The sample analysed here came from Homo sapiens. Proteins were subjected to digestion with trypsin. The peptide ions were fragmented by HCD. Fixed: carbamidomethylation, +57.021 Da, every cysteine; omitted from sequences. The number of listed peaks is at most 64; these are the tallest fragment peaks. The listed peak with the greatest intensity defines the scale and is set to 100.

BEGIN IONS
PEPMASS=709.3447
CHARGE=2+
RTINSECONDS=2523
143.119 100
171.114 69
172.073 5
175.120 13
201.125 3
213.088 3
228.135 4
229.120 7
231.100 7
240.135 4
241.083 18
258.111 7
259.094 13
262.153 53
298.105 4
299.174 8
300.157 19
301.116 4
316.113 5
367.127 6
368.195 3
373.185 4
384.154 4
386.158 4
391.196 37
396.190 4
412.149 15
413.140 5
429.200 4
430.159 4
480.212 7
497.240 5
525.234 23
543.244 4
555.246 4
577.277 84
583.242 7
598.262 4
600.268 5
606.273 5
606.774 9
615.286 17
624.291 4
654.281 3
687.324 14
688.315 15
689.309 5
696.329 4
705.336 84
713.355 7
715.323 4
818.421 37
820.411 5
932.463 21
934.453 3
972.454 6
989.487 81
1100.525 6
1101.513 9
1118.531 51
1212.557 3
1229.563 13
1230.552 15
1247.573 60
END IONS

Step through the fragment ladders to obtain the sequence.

Precursor m/z 709.3447 at 2+ works out to 1416.675 Da neutral mass.

Starting from water plus a proton (19.018), the y series reads from the C-terminus:
y1 175.120: +156.102 = R
y2 262.153: +87.033 = S
y3 391.196: +129.043 = E
y4 577.277: +186.081 = W
y5 705.336: +128.059 = Q
y6 818.421: +113.085 = L/I
y7 932.463: +114.042 = N
y8 989.487: +57.024 = G
y9 1118.531: +129.044 = E
y10 1247.573: +129.042 = tentatively E
Intact peptide (MH+) less the final y ion: 170.11 = a gap that may be A + V, or G + L/I (this step gives no order)

b ions: N-terminus first, starting mass one proton (1.007):
b2 171.114: +170.107 = a gap that may be A + V, or G + L/I (this step gives no order)
b3 300.157: +129.043 = tentatively E
b4 429.200: +129.043 = E
b6 600.268: +171.068 = a gap that may be G + N (this step gives no order)
b7 713.355: +113.087 = L/I

What the steps support is [170.107][129.043]EGNLQWESR; they leave the rest open. Read L as L or I.

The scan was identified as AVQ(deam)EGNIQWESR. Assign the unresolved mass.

170.107 Da is AV, whose residues add up to 170.106.
129.043 Da is Q(deam), whose residues add up to 129.043.
The peptide's calculated mass is 1416.663 Da.

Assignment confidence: high, 99%
Annotation:
- a2, 143.119
- b2, 171.114
- internal GN, 172.073
- y1, 175.120
- internal VQ(deam)-CO, 201.125
- internal NI, 228.135
- internal VQ(deam), 229.120
- internal Q(deam)E-CO, 231.100
- internal Q(deam)E-H2O, 241.083
- internal Q(deam)E, 259.094
- y2, 262.153
- b3, 300.157
- internal EGN, 301.116
- y3-H2O, 373.185
- y3, 391.196
- b4, 429.200
- internal Q(deam)EGN, 430.159
- y4, 577.277
- b6-NH3, 583.242
- b6, 600.268
- y10-H2O 2+, 615.286
- y10 2+, 624.291
- y5-H2O, 687.324
- y5-NH3, 688.315
- b7-NH3, 696.329
- y5, 705.336
- b7, 713.355
- y6, 818.421
- y7, 932.463
- y8-NH3, 972.454
- y8, 989.487
- y9-H2O, 1100.525
- y9-NH3, 1101.513
- y9, 1118.531
- y10-H2O, 1229.563
- y10-NH3, 1230.552
- y10, 1247.573